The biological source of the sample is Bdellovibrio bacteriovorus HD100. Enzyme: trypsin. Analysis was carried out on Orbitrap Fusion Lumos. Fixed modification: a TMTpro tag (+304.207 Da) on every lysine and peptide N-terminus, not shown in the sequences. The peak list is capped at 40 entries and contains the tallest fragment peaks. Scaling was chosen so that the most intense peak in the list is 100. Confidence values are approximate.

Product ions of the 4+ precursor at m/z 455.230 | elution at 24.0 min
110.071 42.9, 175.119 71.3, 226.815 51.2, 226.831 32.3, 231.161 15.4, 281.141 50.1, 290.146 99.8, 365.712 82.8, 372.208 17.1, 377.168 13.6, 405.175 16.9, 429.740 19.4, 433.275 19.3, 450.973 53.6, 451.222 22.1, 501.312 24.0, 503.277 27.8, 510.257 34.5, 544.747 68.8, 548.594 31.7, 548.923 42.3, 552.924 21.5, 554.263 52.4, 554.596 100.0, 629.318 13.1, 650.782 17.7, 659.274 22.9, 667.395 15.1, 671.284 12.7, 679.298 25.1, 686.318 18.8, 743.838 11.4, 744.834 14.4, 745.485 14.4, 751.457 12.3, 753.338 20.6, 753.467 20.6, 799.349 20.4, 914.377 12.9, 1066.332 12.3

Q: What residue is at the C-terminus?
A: R, arginine.

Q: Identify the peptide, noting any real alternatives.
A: RGPDQFHDRDDR [0.99]

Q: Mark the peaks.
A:
- 290.15: y2
- 365.71: b4²⁺
- 175.12: y1
- 544.75: y8²⁺
- 450.97: prec-NH3⁴⁺
- 281.14: y4²⁺
- 110.07: imm. H
- 510.26: b10³⁺
- 548.59: b11³⁺
- 503.28: b6²⁺
- 679.30: y11²⁺
- 501.31: b2-NH3
- 659.27: y5-NH3
- 451.22: prec-NH3⁴⁺ isotope
- 429.74: b5²⁺
- 650.78: y10²⁺
- 405.18: y3
- 231.16: b1²⁺
- 629.32: b8²⁺